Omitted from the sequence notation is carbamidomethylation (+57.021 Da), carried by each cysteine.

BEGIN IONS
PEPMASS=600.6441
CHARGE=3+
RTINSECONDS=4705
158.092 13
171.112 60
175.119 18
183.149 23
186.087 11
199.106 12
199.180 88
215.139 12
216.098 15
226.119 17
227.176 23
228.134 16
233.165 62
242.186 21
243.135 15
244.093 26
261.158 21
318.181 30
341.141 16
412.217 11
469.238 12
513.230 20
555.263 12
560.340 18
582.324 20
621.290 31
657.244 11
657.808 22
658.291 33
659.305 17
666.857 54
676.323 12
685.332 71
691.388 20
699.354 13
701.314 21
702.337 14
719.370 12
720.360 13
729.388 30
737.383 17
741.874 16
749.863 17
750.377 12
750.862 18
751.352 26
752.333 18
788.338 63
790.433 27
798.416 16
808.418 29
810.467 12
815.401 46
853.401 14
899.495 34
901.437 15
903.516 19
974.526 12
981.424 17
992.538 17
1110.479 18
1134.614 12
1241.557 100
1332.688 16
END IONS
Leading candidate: GIFIKPGADLSTSHDEL (0.99)
Molecular formula: C80H126N20O27 | Precursor mass error: +0.2 ppm | Bond coverage: 8 of 16 | Peptide ends: one end was not made by the enzyme | Stretches of unproven order: G1-I2, P6-D9, T12-S13, H14-L17
Identified fragments:
b2: 171.112
int PGA: 226.119
y2-H2O: 243.135
int GAD: 244.093
b3: 318.181
y4: 513.230
y12++: 621.290
y13-H2O++: 676.323
y13++: 685.332
y6: 701.314
y14++: 741.874
y7: 788.338
y15++: 815.401
b9: 899.495
y8: 901.437
y12: 1241.557

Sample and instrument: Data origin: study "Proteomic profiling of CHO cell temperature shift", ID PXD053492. Sampled organism(s): Cricetulus griseus. enzyme=trypsin. For these measurements the instrument was Orbitrap Eclipse and fragmentation was done by HCD.